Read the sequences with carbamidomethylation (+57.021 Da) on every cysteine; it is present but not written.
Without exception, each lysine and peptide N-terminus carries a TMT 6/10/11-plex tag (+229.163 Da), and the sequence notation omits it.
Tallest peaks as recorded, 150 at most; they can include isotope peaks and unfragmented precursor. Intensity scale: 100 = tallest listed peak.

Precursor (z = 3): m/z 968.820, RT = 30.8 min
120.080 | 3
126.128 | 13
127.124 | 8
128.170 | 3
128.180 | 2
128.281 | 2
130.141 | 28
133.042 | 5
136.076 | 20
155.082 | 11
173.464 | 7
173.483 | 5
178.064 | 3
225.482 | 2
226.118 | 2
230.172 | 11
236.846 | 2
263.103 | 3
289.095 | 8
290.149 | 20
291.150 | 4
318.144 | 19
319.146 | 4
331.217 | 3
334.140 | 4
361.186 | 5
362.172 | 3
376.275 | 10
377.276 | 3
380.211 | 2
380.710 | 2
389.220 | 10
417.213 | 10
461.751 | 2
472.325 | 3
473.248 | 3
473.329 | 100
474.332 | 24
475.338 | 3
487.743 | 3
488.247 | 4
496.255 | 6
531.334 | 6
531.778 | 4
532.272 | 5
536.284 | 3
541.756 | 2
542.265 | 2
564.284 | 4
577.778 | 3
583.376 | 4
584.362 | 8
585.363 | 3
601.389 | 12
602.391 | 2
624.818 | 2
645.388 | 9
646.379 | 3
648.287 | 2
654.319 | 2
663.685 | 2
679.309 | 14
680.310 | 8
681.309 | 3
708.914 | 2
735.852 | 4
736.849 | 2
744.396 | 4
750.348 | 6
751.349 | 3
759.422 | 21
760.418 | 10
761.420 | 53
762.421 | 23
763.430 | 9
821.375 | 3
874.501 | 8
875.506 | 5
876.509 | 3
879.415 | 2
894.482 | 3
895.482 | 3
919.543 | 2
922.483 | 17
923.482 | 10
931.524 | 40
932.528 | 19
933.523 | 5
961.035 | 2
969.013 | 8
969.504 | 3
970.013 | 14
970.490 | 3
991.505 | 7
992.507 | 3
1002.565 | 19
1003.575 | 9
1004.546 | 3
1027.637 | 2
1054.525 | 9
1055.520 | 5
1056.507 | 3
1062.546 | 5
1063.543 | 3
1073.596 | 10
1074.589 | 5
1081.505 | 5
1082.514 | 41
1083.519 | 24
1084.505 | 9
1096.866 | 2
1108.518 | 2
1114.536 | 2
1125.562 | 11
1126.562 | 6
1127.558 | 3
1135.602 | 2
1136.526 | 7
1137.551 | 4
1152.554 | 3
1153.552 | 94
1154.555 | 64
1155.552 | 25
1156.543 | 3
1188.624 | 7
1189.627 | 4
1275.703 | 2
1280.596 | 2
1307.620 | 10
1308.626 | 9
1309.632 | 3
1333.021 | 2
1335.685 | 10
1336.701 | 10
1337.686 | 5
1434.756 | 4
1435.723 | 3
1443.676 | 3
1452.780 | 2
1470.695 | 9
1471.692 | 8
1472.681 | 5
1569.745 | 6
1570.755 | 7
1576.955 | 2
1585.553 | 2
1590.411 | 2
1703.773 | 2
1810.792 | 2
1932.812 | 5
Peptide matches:
#1 TSLNNYCAPGYVFDAAGICQPK [99%]
PTMs: only the fixed ones
Formula: C123[13C]8H200N30[15N]2O38S2
Monoisotopic mass: 2903.4352 Da
Bonds covered: 18 of 21
Observed mass: 2903.438 Da
Fragment annotation:
mz,ion
376.28,y1 +K
473.33,y2 +P
601.39,y3 +Q
761.42,y4 +C
874.50,y5 +I
931.52,y6 +G
1002.57,y7 +A
1073.60,y8 +A
1188.62,y9 +D
1335.69,y10 +F
1434.76,y11 +V
331.22,b1 +T
531.33,b3 +SL
759.42,b5 +NN
922.48,b6 +Y
1082.51,b7 +C
1153.55,b8 +A
1307.62,b10 +PG
1470.70,b11 +Y
1569.75,b12 +V
583.38,y3-H2O
584.36,y3-NH3
744.40,y4-NH3
1136.53,b8-NH3
1054.53,a7
1125.56,a8
155.08,int(PG)
226.12,int(QP)
263.10,int(FD)
289.10,int(CQ)
318.14,int(PGY)
334.14,int(FDA)
362.17,int(VFD)
417.21,int(PGYV)
564.28,int(PGYVF)
679.31,int(PGYVFD)
120.08,imm. F
133.04,imm. C(cam)
136.08,imm. Y
230.17,whole tag
126.13,tag reporter
127.12,tag reporter
130.14,tag reporter
319.15,int(PGY) 13C
377.28,y1 13C
474.33,y2 13C
475.34,y2 13C2
585.36,y3-NH3 13C
602.39,y3 13C
680.31,int(PGYVFD) 13C
681.31,int(PGYVFD) 13C2
762.42,y4 13C
763.43,y4 13C2
875.51,y5 13C
876.51,y5 13C2
923.48,b6 13C
932.53,y6 13C
1003.58,y7 13C
1055.52,a7 13C
1083.52,b7 13C
1126.56,a8 13C
1127.56,a8 13C2
1154.56,b8 13C
1155.55,b8 13C2
1189.63,y9 13C
1308.63,b10 13C
1309.63,b10 13C2
1471.69,b11 13C
1570.76,b12 13C

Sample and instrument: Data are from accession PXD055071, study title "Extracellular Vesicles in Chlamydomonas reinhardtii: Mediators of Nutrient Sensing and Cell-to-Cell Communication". This sample is of Chlamydomonas reinhardtii origin. Experimental condition: material: extracellular vesicles from culture medium. Digestion: trypsin. MS instrument: Orbitrap Fusion | fragmentation: HCD.